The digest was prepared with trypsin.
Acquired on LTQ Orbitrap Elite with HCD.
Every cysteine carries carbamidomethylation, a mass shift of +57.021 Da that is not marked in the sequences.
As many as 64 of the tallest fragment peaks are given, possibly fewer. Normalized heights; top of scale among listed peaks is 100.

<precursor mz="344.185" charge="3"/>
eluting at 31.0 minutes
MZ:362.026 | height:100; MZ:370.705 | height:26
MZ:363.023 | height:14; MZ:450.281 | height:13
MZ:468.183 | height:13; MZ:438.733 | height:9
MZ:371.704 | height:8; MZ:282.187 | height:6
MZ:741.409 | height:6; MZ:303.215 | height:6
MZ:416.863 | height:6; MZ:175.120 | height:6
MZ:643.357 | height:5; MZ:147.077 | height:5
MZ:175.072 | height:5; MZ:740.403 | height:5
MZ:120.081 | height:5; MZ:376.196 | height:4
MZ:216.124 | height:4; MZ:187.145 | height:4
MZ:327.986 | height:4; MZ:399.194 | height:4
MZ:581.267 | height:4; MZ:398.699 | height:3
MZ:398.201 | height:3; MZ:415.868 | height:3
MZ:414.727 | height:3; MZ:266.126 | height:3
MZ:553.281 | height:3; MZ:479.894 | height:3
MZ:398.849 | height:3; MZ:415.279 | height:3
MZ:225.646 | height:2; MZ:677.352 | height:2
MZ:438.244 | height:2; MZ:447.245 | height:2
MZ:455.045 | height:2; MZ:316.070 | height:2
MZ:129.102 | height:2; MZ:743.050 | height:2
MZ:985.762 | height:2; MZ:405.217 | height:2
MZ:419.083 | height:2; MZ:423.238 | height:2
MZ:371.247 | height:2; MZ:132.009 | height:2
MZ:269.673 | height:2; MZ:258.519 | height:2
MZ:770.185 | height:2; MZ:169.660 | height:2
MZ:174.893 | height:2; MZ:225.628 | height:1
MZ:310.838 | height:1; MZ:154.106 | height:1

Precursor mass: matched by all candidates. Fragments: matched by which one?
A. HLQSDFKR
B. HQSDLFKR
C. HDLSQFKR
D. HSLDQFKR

Selected: B, HQSDLFKR. b and y ion matches: 6 for A, 9 for B, 6 for C and 6 for D.

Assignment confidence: 99%
Annotation:
y1 +R: 175.120
y2 +K: 303.215
y3 +F: 450.281
y3++: 225.646
y4++ +L: 282.187
y7++ +QSD: 447.245
b2 +HQ: 266.126
b4 +SD: 468.183
b5 +L: 581.267
y7-H2O++: 438.244
y7-NH3++: 438.733
imm F: 120.081